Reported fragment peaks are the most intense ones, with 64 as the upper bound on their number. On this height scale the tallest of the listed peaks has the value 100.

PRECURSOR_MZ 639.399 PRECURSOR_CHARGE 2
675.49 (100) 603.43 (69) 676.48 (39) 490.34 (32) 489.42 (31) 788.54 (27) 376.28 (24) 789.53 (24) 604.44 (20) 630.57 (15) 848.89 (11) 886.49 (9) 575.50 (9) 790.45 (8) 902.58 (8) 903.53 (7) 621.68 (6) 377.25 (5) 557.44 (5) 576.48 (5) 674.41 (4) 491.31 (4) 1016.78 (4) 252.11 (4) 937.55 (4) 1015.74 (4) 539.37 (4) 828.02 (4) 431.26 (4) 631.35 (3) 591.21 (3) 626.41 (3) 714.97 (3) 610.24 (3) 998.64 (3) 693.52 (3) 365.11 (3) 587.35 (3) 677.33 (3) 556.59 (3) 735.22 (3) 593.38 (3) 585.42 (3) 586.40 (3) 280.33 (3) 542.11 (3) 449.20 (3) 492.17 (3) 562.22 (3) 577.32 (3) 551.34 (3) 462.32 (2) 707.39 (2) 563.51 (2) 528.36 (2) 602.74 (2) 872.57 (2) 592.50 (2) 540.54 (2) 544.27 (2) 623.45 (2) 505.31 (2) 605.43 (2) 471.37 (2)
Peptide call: [TMT6plex]-M[Oxidation]LIALDK[TMT6plex] (95%)
Modified residues: a TMT 6/10/11-plex tag on the N-terminus, oxidation on M1 and a TMT 6/10/11-plex tag on K7
Calculated mass: 1276.7830 Da
Source protein: Krev interaction trapped protein 1 (KRIT1, O00522)
Observed mass: 1276.783 Da
Order not fixed by the main ion series: none
Labelled peaks:
675.49 (100) [y4] 603.43 (69) [b3] 676.48 (39) [y4 M+1] 490.34 (32) [b2] 489.42 (31) [?] 788.54 (27) [y5] 376.28 (24) [y1] 789.53 (24) [?] 604.44 (20) [y3] 630.57 (15) [p-H2O++] 848.89 (11) [?] 886.49 (9) [?] 575.50 (9) [a3] 790.45 (8) [?] 902.58 (8) [b6] 903.53 (7) [?] 621.68 (6) [?] 377.25 (5) [b1] 557.44 (5) [?] 576.48 (5) [?] 674.41 (4) [b4] 491.31 (4) [y2] 1016.78 (4) [?] 252.11 (4) [?] 937.55 (4) [?] 1015.74 (4) [?] 539.37 (4) [?] 828.02 (4) [?] 431.26 (4) [?] 631.35 (3) [?] 591.21 (3) [?] 626.41 (3) [?] 714.97 (3) [?] 610.24 (3) [?] 998.64 (3) [?] 693.52 (3) [?] 365.11 (3) [?] 587.35 (3) [y3-NH3] 677.33 (3) [?] 556.59 (3) [?] 735.22 (3) [?] 593.38 (3) [?] 585.42 (3) [b3-H2O] 586.40 (3) [?] 280.33 (3) [?] 542.11 (3) [?] 449.20 (3) [?] 492.17 (3) [?] 562.22 (3) [?] 577.32 (3) [?] 551.34 (3) [?] 462.32 (2) [a2] 707.39 (2) [?] 563.51 (2) [?] 528.36 (2) [?] 602.74 (2) [?] 872.57 (2) [?] 592.50 (2) [?] 540.54 (2) [?] 544.27 (2) [?] 623.45 (2) [?] 505.31 (2) [?] 605.43 (2) [y3 M+1] 471.37 (2) [?]

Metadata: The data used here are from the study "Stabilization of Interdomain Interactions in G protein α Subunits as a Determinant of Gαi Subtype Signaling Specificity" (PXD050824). Source species: Homo sapiens. On-bead tryptic digestion of proximity-labeled proteins, TMT 11-plex labeling, high-pH reversed-phase fractionation into eight fractions; nanoLC C18 50 cm, Orbitrap Fusion with multinotch SPS-MS3 quantitation. The enzyme used for digestion was trypsin. Data were collected with CID fragmentation on Orbitrap Fusion. Expect fragment mass errors of up to 0.5 m/z.